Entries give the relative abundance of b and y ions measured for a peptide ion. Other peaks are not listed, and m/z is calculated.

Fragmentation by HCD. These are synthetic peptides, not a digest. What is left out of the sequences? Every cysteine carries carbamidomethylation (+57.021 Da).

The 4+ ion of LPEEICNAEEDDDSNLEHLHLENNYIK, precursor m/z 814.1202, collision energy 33
1) 147.113, 100 [y1]
2) 211.144, 11 [b2]
3) 260.197, 81 [y2]
4) 423.260, 25 [y3]
5) 537.303, 22 [y4]
6) 640.841, 37 [y10++]
7) 651.346, 55 [y5]
8) 705.362, 46 [y11++]
9) 733.338, 13 [y18+++]
10) 761.904, 36 [y12++]
11) 780.389, 61 [y6]
12) 818.926, 38 [y13++]
13) 856.387, 13 [b7]
14) 862.442, 98 [y14++]
15) 893.473, 58 [y7]
16) 919.955, 53 [y15++]
17) 977.469, 79 [y16++]
18) 1030.532, 84 [y8]
19) 1034.982, 83 [y17++]
20) 1099.503, 67 [y18++]
21) 1143.616, 43 [y9]
22) 1164.025, 27 [y19++]
23) 1256.565, 15 [y21++]
24) 1280.675, 25 [y10]
25) 1336.580, 15 [y22++]

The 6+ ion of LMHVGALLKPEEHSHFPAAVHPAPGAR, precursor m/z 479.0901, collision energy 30
1) 175.119, 8 [y1]
2) 191.599, 1 [b3++]
3) 200.619, 12 [y4++]
4) 241.133, 2 [b4++]
5) 245.132, 3 [b2]
6) 246.156, 1 [y2]
7) 284.664, 17 [y6++]
8) 303.178, 6 [y3]
9) 348.530, 9 [y11+++]
10) 353.193, 14 [y7++]
11) 382.191, 23 [b3]
12) 400.230, 93 [y4]
13) 402.727, 2 [y8++]
14) 438.246, 5 [y9++]
15) 443.239, 2 [y13+++]
16) 471.267, 15 [y5]
17) 473.764, 9 [y10++]
18) 481.259, 6 [b4]
19) 514.941, 1 [b14+++]
20) 522.291, 32 [y11++]
21) 538.281, 3 [b5]
22) 560.628, 6 [b15+++]
23) 560.950, 7 [y16+++]
24) 568.320, 100 [y6]
25) 595.342, 1 [b11++]
26) 595.825, 6 [y12++]
27) 609.318, 15 [b6]
28) 609.651, 4 [b16+++]
29) 636.315, 16 [y18+++]
30) 642.001, 1 [b17+++]
31) 659.863, 3 [b12++]
32) 664.355, 2 [y13++]
33) 665.680, 4 [b18+++]
34) 679.013, 2 [y19+++]
35) 689.359, 4 [b19+++]
36) 705.379, 17 [y7]
37) 707.871, 2 [y14++]
38) 722.402, 13 [b7]
39) 728.392, 1 [b13++]
40) 771.909, 3 [b14++]
41) 776.400, 1 [y15++]
42) 804.448, 3 [y8]
43) 835.486, 6 [b8]
44) 840.438, 2 [b15++]
45) 840.921, 2 [y16++]
46) 875.485, 2 [y9]
47) 913.972, 2 [b16++]
48) 946.522, 2 [y10]
49) 953.969, 1 [y18++]
50) 963.581, 1 [b9]
51) 998.017, 1 [b18++]
52) 1033.536, 2 [b19++]
53) 1043.574, 3 [y11]

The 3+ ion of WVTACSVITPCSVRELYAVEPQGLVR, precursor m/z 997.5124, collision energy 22
1) 175.119, 4 [y1]
2) 286.155, 40 [b2]
3) 387.203, 22 [b3]
4) 458.240, 10 [b4]
5) 618.270, 11 [b5]
6) 669.404, 19 [y6]
7) 705.302, 8 [b6]
8) 798.447, 11 [y7]
9) 804.371, 14 [b7]
10) 897.515, 11 [y8]
11) 917.455, 15 [b8]
12) 930.461, 7 [b16++]
13) 968.552, 13 [y9]
14) 987.017, 100 [y17++]
15) 1011.992, 7 [b17++]
16) 1018.503, 14 [b9]
17) 1037.541, 80 [y18++]
18) 1094.083, 89 [y19++]
19) 1097.045, 6 [b19++]
20) 1131.616, 10 [y10]
21) 1143.617, 23 [y20++]
22) 1161.567, 8 [b20++]
23) 1187.133, 51 [y21++]
24) 1267.149, 44 [y22++]
25) 1302.667, 30 [y23++]
26) 1353.191, 68 [y24++]

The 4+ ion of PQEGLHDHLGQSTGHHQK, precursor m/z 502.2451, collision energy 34
1) 147.113, 44 [y1]
2) 226.119, 100 [b2]
3) 275.171, 29 [y2]
4) 303.659, 41 [y5++]
5) 354.183, 17 [y6++]
6) 355.161, 52 [b3]
7) 389.180, 47 [b7++]
8) 397.699, 21 [y7++]
9) 404.863, 27 [b11+++]
10) 410.543, 23 [y11+++]
11) 412.230, 67 [y3]
12) 457.709, 80 [b8++]
13) 490.239, 51 [y9++]
14) 494.571, 38 [y13+++]
15) 514.251, 38 [b9++]
16) 525.267, 31 [b5]
17) 532.250, 38 [b15+++]
18) 542.762, 62 [b10++]
19) 546.781, 42 [y10++]
20) 549.289, 30 [y4]
21) 551.273, 39 [y15+++]
22) 594.287, 84 [y16+++]
23) 606.311, 88 [y5]
24) 606.791, 40 [b11++]
25) 615.310, 70 [y11++]
26) 636.974, 33 [y17+++]
27) 650.307, 29 [b12++]
28) 672.824, 25 [y12++]
29) 707.358, 50 [y6]
30) 741.353, 78 [y13++]
31) 777.353, 53 [b7]
32) 794.390, 47 [y7]
33) 797.871, 31 [b15++]
34) 826.406, 31 [y15++]
35) 914.411, 20 [b8]
36) 979.470, 30 [y9]

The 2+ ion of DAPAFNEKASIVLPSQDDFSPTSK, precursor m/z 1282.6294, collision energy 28
1) 355.161, 2 [b4]
2) 432.245, 23 [y4]
3) 502.230, 5 [b5]
4) 519.277, 11 [y5]
5) 616.273, 3 [b6]
6) 666.346, 15 [y6]
7) 745.315, 6 [b7]
8) 781.373, 12 [y7]
9) 873.410, 3 [b8]
10) 896.400, 3 [y8]
11) 944.447, 20 [b9]
12) 974.997, 2 [y18++]
13) 1031.479, 7 [b10]
14) 1032.018, 5 [y19++]
15) 1105.552, 6 [y20++]
16) 1111.490, 4 [y10]
17) 1144.563, 15 [b11]
18) 1189.597, 44 [y22++]
19) 1208.543, 100 [y11]
20) 1225.116, 30 [y23++]
21) 1243.632, 20 [b12]
22) 1321.627, 40 [y12]
23) 1356.716, 38 [b13]
24) 1420.695, 29 [y13]
25) 1533.780, 7 [y14]
26) 1620.812, 12 [y15]
27) 1691.849, 10 [y16]
28) 1783.886, 2 [b17]
29) 1819.944, 2 [y17]
30) 1898.913, 3 [b18]

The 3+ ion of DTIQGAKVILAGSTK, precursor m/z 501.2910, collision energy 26
1) 147.113, 4 [y1]
2) 217.082, 21 [b2]
3) 232.129, 1 [y5++]
4) 248.160, 4 [y2]
5) 288.671, 6 [y6++]
6) 330.166, 4 [b3]
7) 335.193, 2 [y3]
8) 345.213, 4 [y7++]
9) 357.693, 6 [b7++]
10) 392.214, 24 [y4]
11) 407.227, 5 [b8++]
12) 458.225, 3 [b4]
13) 458.795, 4 [y9++]
14) 463.251, 51 [y5]
15) 463.769, 3 [b9++]
16) 494.314, 3 [y10++]
17) 515.246, 1 [b5]
18) 520.311, 1 [b10++]
19) 522.824, 54 [y11++]
20) 576.335, 73 [y6]
21) 586.283, 10 [b6]
22) 586.854, 69 [y12++]
23) 643.396, 100 [y13++]
24) 689.419, 24 [y7]
25) 693.919, 2 [y14++]
26) 714.378, 10 [b7]
27) 788.488, 11 [y8]
28) 813.446, 41 [b8]
29) 916.583, 1 [y9]
30) 926.531, 15 [b9]
31) 1039.615, 1 [b10]
32) 1044.641, 4 [y11]

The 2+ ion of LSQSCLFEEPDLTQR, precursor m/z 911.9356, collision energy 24
1) 175.119, 12 [y1]
2) 201.123, 5 [b2]
3) 303.178, 10 [y2]
4) 329.182, 7 [b3]
5) 404.225, 15 [y3]
6) 416.214, 13 [b4]
7) 517.309, 13 [y4]
8) 576.245, 17 [b5]
9) 632.336, 6 [y5]
10) 689.329, 17 [b6]
11) 729.389, 100 [y6]
12) 811.878, 23 [y13++]
13) 836.397, 15 [b7]
14) 855.394, 6 [y14++]
15) 858.432, 56 [y7]
16) 965.440, 15 [b8]
17) 987.474, 78 [y8]
18) 1094.482, 17 [b9]
19) 1134.543, 83 [y9]
20) 1247.627, 39 [y10]
21) 1407.657, 22 [y11]
22) 1494.689, 28 [y12]